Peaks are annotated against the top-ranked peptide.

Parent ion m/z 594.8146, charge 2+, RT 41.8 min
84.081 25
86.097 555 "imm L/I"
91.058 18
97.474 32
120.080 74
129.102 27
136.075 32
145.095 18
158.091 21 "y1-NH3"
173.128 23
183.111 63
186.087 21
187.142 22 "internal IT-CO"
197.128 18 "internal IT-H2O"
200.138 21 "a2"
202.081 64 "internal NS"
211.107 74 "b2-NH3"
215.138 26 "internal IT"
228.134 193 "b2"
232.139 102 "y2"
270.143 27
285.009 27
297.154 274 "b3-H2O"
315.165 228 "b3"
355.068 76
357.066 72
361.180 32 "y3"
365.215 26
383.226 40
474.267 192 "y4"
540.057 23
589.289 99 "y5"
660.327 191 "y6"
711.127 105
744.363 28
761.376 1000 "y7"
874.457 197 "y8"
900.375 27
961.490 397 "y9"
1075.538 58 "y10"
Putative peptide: INSITADIEGR
Confidence in the match: almost certain
Other candidates: none close
Modified residues: none; Chemical formula: C49H85N15O19; Precursor mass error: +0.0 ppm; Share of listed intensity explained: 83%; Taxon: Paramecium tetraurelia

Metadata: The sample derives from Paramecium tetraurelia. Digestion was done with trypsin. Analysis was carried out on timsTOF Pro 2.